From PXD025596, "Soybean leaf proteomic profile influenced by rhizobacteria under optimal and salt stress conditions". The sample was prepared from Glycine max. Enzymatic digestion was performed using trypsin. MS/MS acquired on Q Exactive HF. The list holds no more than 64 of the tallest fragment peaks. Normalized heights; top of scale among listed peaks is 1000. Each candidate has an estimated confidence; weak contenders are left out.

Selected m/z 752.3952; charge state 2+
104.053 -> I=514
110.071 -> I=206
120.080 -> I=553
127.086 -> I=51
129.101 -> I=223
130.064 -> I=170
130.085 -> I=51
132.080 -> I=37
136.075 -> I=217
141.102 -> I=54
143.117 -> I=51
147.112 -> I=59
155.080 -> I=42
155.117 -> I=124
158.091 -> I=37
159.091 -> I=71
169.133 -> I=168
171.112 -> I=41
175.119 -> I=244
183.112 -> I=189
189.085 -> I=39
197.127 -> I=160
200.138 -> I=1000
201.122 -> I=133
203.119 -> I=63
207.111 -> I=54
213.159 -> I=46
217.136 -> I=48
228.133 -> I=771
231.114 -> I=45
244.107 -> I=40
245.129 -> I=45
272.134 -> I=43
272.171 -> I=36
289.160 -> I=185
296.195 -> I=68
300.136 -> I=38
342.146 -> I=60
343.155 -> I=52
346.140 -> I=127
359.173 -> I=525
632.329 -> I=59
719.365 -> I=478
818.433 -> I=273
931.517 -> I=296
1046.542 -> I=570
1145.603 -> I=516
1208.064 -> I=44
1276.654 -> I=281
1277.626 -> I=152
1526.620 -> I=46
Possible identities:
- NLMVDLVSTLENR 0.99
Formula: C63H110N18O22S; Monoisotopic mass: 1502.7763 Da; Explained intensity: 67%; Cleavages seen: 9 of 12; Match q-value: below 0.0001
Assigned peaks: 175.12 -> y1+ | 289.16 -> y2+ | 632.33 -> y5+ | 719.37 -> y6+ | 818.43 -> y7+ | 931.52 -> y8+ | 1046.54 -> y9+ | 1145.60 -> y10+ | 1276.65 -> y11+ | 228.13 -> b2+ | 359.17 -> b3+ | 158.09 -> y1-NH3+ | 272.13 -> y2-NH3+ | 342.15 -> b3-NH3+ | 200.14 -> a2+ | 189.09 -> internal ST | 203.12 -> internal MV-CO | 213.16 -> internal LV | 217.14 -> internal LM-CO | 231.11 -> internal MV | 245.13 -> internal LM | 346.14 -> internal MVD | 104.05 -> imm. M